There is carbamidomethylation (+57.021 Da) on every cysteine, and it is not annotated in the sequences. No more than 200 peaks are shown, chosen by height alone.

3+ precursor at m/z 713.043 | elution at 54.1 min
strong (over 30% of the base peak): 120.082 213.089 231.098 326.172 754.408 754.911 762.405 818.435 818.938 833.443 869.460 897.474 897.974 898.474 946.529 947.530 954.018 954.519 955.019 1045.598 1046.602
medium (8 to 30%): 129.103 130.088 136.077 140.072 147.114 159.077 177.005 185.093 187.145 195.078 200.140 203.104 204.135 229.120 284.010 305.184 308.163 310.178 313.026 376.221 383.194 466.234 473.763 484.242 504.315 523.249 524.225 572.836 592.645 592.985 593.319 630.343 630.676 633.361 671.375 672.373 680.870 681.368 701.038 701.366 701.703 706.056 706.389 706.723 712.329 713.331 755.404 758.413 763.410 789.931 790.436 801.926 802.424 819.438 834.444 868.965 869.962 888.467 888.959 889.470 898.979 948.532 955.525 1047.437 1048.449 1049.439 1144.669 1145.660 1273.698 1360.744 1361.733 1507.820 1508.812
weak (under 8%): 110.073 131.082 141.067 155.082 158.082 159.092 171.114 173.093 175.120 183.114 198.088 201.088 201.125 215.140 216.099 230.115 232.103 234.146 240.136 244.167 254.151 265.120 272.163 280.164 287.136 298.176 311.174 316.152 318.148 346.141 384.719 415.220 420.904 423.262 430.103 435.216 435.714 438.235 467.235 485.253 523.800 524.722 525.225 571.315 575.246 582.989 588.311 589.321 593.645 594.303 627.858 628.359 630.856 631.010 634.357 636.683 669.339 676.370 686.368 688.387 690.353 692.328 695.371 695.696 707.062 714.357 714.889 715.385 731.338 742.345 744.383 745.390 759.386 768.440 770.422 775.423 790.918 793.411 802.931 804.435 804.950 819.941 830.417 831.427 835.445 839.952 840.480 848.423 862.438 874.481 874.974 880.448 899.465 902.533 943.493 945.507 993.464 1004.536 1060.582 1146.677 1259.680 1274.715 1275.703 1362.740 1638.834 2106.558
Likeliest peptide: ETLGTGAFSEVVLAEEKATGK
P(correct): 99%
Share of listed intensity explained: 65%
Bond coverage: 20 of 20
Source protein: Calcium/calmodulin-dependent protein kinase type 1D (CAMK1D, Q8IU85)
Protein's organism: Homo sapiens
Neutral mass: 2136.107 Da
Order not shown by the fragments: none
Matched peaks: 147.114: y1; 204.135: y2; 305.184: y3; 376.221: y4; 504.315: y5; 633.361: y6; 762.405: y7; 833.443: y8; 946.529: y9; 473.763: y9^2+; 1045.598: y10; 1144.669: y11; 572.836: y11^2+; 1273.698: y12; 1360.744: y13; 680.870: y13^2+; 1507.820: y14; 754.408: y14^2+; 789.931: y15^2+; 818.435: y16^2+; 868.965: y17^2+; 897.474: y18^2+; 954.018: y19^2+; 1004.536: y20^2+; 231.098: b2; 993.464: b10; 129.103: y1-H2O; 130.088: y1-NH3; 888.467: y18-H2O^2+; 888.959: y18-NH3^2+; 945.507: y19-NH3^2+; 213.089: b2-H2O; 326.172: b3-H2O; 383.194: b4-H2O; 484.242: b5-H2O; 203.104: a2; 131.082: internal GT-CO; 141.067: internal GT-H2O; 155.082: internal AT-H2O; 159.077: internal GT; 171.114: internal LG; 173.093: internal AT; 187.145: internal TL-CO; 198.088: internal GTG-H2O; 200.140: internal KA; 201.088: internal AE; 201.125: internal EV-CO; 215.140: internal TL; 216.099: internal GTG; 229.120: internal EV; 230.115: internal TGA; 254.151: internal TLG-H2O; 272.163: internal TLG; 287.136: internal GTGA; 316.152: internal SEV; 415.220: internal SEVV; 120.082: imm. F; 232.103: b2 M+1; 681.368: y13^2+ M+1; 754.911: y14^2+ M+1; 763.410: y7 M+1; 790.436: y15^2+ M+1; 818.938: y16^2+ M+1; 819.438: y16^2+ M+2; 819.941: y16^2+ M+3; 834.444: y8 M+1; 835.445: y8 M+2; 869.460: y17^2+ M+1; 869.962: y17^2+ M+2; 897.974: y18^2+ M+1; 898.474: y18^2+ M+2; 898.979: y18^2+ M+3; 947.530: y9 M+1; 948.532: y9 M+2; 954.519: y19^2+ M+1; 955.019: y19^2+ M+2; 955.525: y19^2+ M+3; 1046.602: y10 M+1; 1508.812: y14 M+1

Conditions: The sample analysed here came from Homo sapiens. The proteins were cleaved with trypsin. Peptide fragmentation: HCD.